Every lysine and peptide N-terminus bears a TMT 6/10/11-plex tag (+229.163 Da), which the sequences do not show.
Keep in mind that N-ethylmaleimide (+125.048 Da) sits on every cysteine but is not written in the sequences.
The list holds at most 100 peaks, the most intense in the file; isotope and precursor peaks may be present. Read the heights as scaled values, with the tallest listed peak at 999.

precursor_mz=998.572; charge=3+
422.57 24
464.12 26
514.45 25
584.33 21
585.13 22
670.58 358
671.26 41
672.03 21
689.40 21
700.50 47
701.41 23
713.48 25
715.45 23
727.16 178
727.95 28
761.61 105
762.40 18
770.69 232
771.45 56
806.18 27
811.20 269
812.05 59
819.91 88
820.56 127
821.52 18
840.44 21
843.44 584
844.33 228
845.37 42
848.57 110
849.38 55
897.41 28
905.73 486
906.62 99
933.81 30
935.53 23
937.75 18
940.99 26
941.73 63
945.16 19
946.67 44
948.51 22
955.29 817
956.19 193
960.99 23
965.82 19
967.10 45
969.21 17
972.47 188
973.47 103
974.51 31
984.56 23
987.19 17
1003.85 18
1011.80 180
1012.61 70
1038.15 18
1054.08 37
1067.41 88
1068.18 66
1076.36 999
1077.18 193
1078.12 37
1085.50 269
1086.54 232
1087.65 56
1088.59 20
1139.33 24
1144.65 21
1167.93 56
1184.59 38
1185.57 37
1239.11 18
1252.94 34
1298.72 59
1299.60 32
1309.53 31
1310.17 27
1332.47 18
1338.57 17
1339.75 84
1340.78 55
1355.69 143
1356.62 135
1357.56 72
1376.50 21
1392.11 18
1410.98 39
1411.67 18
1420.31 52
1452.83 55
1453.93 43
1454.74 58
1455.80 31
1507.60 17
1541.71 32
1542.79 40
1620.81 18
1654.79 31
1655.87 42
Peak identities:
689.40,y7
843.44,y9
972.47,y10
1085.50,y11
1184.59,y12
1298.72,y13
1355.69,y14
1454.74,y15
1541.71,y16
1654.79,y17
700.50,b2
1339.75,b8
670.58,b8 2+
1452.83,b9
727.16,b9 2+
770.69,b10 2+
848.57,b12 2+
905.73,b13 2+
955.29,b14 2+
1011.80,b15 2+
1076.36,b16 2+
1252.94,b21 2+
761.61,b10-H2O 2+
811.20,b11-H2O 2+
819.91,b11 2+ or y17-NH3 2+
701.41,b2 iso1
844.33,y9 iso1
973.47,y10 iso1
1086.54,y11 iso1
1299.60,y13 iso1
1340.78,b8 iso1
1356.62,y14 iso1
1453.93,b9 iso1
1455.80,y15 iso1
Proposed peptides:
* LKPEQLGDISVGNVLQ[+0.9840]PGAGAIMAR: firm
Modified residues: deamidation on Q16; Share of listed intensity explained: 71%; Bond coverage: 12 of 24; Protein's organism: Mus musculus; Observed mass: 2992.694 Da; Residues whose order the peaks leave open: L1-K2, P3-D8, P17-G18, A19-A21, I22-R25

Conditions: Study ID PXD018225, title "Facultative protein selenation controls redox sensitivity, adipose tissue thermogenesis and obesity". The sample under study is from Mus musculus. The proteins had been digested by trypsin. The instrument in this experiment was LTQ Orbitrap Velos; ions were fragmented by CID. Fragment tolerance: 0.5 m/z.